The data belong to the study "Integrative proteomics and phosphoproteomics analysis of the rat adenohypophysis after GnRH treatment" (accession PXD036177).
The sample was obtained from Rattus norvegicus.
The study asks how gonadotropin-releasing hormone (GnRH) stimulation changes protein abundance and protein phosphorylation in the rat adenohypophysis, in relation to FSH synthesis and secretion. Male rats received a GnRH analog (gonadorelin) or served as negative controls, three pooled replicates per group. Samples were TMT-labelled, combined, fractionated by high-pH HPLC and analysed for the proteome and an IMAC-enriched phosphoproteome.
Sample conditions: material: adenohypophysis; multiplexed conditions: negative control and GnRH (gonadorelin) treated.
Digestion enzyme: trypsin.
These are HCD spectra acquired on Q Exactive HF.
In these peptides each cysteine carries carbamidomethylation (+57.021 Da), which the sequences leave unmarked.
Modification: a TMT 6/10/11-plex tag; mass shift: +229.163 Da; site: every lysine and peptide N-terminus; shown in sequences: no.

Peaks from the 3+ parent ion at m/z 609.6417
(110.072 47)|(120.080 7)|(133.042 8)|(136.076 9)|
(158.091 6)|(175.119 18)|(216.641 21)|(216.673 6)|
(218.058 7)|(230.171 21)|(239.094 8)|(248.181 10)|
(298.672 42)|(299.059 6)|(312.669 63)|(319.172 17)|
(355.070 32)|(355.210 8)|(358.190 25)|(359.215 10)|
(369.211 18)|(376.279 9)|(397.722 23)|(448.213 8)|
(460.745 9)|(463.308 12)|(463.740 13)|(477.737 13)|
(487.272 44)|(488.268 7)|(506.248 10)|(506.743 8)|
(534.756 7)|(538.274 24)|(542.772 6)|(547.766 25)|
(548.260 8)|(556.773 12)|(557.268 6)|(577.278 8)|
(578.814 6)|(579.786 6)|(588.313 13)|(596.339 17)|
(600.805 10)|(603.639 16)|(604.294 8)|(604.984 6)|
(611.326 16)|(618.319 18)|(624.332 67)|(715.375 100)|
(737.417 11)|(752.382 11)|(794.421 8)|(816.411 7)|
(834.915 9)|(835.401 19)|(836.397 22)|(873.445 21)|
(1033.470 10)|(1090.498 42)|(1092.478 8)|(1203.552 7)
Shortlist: {"EQHLGCGTPGLEGSR": "99%"}
Calculated mass: 1825.8944 Da
Error: +4.9 ppm
Share of listed intensity explained: 62%
Bonds covered: 12 of 14
Species: Rattus norvegicus
Order taken from the database: G10-L11, G13-S14
Assigned peaks: imm. H at 110.072, imm. C(cam) at 133.042, y1-NH3 at 158.091, y1 at 175.119, int. GC at 218.058, tag ion at 230.171, b3 2+ at 312.669, y3 at 319.172, y7 2+ at 358.190, b1 at 359.215, b4 2+ at 369.211, b5 2+ at 397.722, y4 at 448.213, b6 2+ at 477.737, b2 at 487.272, b7 2+ at 506.248, b8-H2O 2+ at 547.766, b8-NH3 2+ at 548.260, b8 2+ at 556.773, a3 at 596.339, precursor-H2O 3+ at 603.639, y6 at 618.319, b3 at 624.332, y7 at 715.375, b4 at 737.417, y9 at 873.445, y10 at 1033.470, y11 at 1090.498